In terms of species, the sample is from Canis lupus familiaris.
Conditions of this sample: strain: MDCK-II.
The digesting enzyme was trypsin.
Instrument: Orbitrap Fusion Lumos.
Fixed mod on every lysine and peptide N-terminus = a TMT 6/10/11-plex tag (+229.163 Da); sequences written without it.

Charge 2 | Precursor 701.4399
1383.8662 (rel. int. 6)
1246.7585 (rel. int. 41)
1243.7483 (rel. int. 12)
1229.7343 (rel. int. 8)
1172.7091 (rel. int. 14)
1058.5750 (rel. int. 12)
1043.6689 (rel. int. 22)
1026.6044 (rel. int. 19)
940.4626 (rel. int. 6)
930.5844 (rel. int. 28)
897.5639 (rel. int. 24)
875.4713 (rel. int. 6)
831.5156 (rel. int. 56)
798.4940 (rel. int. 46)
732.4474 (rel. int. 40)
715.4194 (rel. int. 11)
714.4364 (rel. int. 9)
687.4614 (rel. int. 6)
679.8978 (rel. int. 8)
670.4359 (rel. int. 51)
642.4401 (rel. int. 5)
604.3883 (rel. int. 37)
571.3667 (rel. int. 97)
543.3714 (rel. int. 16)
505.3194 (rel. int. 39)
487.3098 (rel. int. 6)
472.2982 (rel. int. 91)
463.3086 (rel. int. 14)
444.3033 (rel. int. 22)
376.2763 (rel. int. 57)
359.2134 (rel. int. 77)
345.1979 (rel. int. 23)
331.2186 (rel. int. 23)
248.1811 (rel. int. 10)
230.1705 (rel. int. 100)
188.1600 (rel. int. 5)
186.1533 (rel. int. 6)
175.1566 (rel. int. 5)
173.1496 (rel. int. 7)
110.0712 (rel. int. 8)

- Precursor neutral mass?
  It is 1400.865 Da, since (m/z − 1.00728) × 2 gives that value.

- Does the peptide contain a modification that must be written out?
  Modifications to report: none.

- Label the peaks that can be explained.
  m/z 376.28: y1
m/z 505.32: y2
m/z 604.39: y3
m/z 732.45: y4
m/z 831.52: y5
m/z 930.58: y6
m/z 1043.67: y7
m/z 359.21: b1
m/z 472.30: b2
m/z 571.37: b3
m/z 670.44: b4
m/z 798.49: b5
m/z 897.56: b6
m/z 1026.60: b7
m/z 487.31: y2-H2O
m/z 714.44: y4-H2O
m/z 715.42: y4-NH3
m/z 331.22: a1
m/z 444.30: a2
m/z 543.37: a3
m/z 642.44: a4
m/z 230.17: intact tag

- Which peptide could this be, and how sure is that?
  ELVVQVEK
Reliability: 99%
Other candidates: none close

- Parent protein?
  A kinase-anchoring proteins AKAP-5 and AKAP-12 calmodulin (CaM)-binding domain-containing protein (A0A8C0MW20), residues 1310 to 1317 (other genes whose proteins hold it: 4).

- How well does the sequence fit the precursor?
  Theory gives m/z 701.4395; the error is then +0.6 ppm.